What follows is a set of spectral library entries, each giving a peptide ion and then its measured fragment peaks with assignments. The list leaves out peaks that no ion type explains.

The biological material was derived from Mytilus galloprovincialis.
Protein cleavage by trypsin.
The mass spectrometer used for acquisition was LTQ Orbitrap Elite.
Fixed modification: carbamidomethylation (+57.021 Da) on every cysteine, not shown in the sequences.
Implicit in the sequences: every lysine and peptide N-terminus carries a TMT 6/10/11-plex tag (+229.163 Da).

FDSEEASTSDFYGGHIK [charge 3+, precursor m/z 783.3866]
- (110.0713, 476) (imm(H))
- (120.0806, 651) (imm(F))
- (136.0760, 124) (imm(Y))
- (230.1700, 999) (cleaved tag)
- (376.2767, 480) (y(1))
- (489.3614, 480) (y(2))
- (492.2642, 183) (b(2))
- (708.3391, 243) (b(4))
- (740.4665, 341) (y(5))
- (837.3820, 747) (b(5))
- (908.4183, 644) (b(6))
- (995.4366, 212) (b(7))
- (1280.5536, 239) (b(10)-H2O)
- (1298.5593, 534) (b(10))
- (1445.6091, 291) (b(11))
Conf.: very strong, 99%